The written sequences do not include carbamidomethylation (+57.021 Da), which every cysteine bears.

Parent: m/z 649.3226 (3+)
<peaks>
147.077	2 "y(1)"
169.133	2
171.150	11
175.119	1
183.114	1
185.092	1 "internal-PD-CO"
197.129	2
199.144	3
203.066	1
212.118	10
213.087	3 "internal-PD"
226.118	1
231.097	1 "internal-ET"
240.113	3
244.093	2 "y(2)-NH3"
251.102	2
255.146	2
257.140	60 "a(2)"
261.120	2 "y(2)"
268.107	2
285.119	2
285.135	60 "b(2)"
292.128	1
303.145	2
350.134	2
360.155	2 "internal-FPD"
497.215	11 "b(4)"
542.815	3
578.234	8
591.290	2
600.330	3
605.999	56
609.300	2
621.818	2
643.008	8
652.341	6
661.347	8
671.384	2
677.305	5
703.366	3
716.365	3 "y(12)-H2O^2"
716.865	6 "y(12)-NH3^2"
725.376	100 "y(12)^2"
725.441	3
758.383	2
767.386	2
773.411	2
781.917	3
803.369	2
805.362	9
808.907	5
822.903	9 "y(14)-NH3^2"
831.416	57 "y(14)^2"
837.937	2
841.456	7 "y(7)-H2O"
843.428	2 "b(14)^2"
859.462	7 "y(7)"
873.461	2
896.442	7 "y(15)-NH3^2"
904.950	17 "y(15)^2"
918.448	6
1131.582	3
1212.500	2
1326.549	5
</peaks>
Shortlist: {"HFPDYRAAEVRETLNQ": "very likely, 90%"}
PTMs: none | Molecular formula: C85H128N26O27 | Precursor mass error: +0.9 ppm | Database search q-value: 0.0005 | Source protein: Lanosterol synthase (Lss, Q8BLN5) | Precursor neutral mass: 1944.946 Da

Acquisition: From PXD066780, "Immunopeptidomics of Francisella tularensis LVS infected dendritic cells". There was no protease digestion in this experiment. The experiment used Q Exactive as its mass spectrometer.